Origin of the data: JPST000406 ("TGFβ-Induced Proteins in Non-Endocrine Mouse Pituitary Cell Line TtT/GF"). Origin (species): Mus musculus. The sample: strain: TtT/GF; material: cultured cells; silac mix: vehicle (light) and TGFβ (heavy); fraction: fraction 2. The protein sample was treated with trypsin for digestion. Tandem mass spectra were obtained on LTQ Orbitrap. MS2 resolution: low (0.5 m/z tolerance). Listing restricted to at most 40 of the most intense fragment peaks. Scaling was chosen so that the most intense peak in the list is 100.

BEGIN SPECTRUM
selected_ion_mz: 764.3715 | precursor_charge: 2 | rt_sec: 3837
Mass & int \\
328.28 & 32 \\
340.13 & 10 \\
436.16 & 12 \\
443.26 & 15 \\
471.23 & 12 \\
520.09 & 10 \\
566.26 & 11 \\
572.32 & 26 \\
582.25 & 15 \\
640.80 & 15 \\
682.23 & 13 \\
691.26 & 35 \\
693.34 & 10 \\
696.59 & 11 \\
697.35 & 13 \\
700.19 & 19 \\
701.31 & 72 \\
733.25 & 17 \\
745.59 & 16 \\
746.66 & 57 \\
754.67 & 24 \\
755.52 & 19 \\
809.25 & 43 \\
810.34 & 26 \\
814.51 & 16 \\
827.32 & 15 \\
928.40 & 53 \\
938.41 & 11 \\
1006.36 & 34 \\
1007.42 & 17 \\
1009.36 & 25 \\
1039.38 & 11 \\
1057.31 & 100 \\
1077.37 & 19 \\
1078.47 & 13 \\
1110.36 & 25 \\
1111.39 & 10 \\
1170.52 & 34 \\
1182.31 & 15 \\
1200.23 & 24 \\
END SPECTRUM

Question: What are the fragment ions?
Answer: y2+ = 328.28, y4+ = 572.32, y5+ = 701.31, y6+ = 814.51, y7+ = 928.40, y8+ = 1057.31, y9+ = 1170.52, b5+ = 471.23, b8+ = 827.32, y8-H2O+ = 1039.38, b4-H2O+ = 340.13, b6-H2O+ = 582.25, b7-NH3+ = 697.35, b8-H2O+ = 809.25, b9-H2O+ = 938.41, y3+ or a5+ = 443.26

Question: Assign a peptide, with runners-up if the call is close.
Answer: AGTQIENIEEDFR(+6) (99%)

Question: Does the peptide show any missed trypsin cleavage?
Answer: No missed cleavages.

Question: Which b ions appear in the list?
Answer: b5 and b8.

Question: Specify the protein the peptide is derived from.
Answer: Alpha-actinin-1 (Actn1, Q7TPR4), residues 48 to 60; it is shared, with other genes numbering 2.

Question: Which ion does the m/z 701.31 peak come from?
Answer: m/z 701.31: y5+, the last 5 residues (EEDFR), charge 1+.